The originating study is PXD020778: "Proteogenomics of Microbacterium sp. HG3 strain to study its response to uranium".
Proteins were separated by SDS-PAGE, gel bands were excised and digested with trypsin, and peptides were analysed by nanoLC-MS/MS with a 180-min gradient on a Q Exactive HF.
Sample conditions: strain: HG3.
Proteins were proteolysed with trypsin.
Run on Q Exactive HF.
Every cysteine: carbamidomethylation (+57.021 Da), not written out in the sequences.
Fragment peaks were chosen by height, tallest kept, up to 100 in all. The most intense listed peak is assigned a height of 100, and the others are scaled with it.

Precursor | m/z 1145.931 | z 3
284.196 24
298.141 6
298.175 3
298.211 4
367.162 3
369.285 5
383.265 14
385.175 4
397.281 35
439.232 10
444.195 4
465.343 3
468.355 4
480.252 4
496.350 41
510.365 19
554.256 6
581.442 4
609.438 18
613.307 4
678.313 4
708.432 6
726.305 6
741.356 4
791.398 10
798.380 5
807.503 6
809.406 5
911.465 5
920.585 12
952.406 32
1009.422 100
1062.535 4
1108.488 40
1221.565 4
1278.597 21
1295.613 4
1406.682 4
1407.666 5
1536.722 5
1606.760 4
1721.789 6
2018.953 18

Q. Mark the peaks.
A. 284.196 (b3), 298.141 (PAE internal), 298.175 (SIP internal), 298.211 (LAL internal), 369.285 (a4), 385.175 (PAES internal), 397.281 (b4), 439.232 (y3), 468.355 (a5), 496.350 (b5), 554.256 (y4), 581.442 (a6), 609.438 (b6), 726.305 (y6), 741.356 (PSLWEQ internal), 920.585 (b9), 952.406 (y8), 1009.422 (y9), 1108.488 (y10), 1221.565 (y11), 1278.597 (y12), 1406.682 (y13), 1721.789 (y15), 2018.953 (y18)

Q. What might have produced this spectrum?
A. VLALVLPDVPAESIPSLWEQGIVGPEGDDTYR
Confidence: 99%
Could also be: -

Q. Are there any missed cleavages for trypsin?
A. It has none.

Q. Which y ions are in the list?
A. y3, y4, y6, y8, y9, y10, y11, y12, y13, y15 and y18.